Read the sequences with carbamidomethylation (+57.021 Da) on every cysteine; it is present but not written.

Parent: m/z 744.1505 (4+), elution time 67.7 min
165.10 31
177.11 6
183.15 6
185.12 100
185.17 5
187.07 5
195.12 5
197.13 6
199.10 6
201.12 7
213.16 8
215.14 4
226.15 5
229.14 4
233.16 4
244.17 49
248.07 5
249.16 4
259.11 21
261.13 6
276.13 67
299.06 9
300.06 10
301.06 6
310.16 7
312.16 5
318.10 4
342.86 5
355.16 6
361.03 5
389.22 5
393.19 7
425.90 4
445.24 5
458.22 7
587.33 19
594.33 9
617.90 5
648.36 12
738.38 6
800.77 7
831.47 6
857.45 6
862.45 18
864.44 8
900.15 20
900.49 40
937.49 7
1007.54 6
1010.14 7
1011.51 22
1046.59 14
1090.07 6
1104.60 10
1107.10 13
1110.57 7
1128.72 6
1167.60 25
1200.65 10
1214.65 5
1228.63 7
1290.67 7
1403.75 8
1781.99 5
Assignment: FQLGESVSIVRYLADKGVFSEQLYPK
P(correct): 90%
Formula: C138H213N33O40
Theoretical neutral mass: 2972.5648 Da
Precursor mass error: +2.7 ppm
Intensity explained: 43%
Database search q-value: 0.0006
Species: Drosophila melanogaster
Precursor neutral mass: 2972.573 Da
Interpreted peaks:
- 276.13: b2
- 244.17: y2
- 900.49: y24³⁺ iso1
- 1167.60: y10
- 1011.51: y8
- 259.11: b2-NH3
- 900.15: y24³⁺
- 862.45: y23³⁺
- 1107.10: y19²⁺
- 648.36: y11²⁺
- 864.44: y7
- 1110.57: y9
- 458.22: internal SEQL
- 1090.07: b20-H2O²⁺
- 226.15: y2-H2O
- 389.22: b3

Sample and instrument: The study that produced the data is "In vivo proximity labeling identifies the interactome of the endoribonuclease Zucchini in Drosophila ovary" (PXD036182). Sample source (organism): Drosophila melanogaster. The sample: material: ovary; extract: streptavidin-enriched biotinylated peptides. Peptides were generated by digestion with trypsin. Instrument used: Orbitrap Eclipse. Fragmentation used: HCD.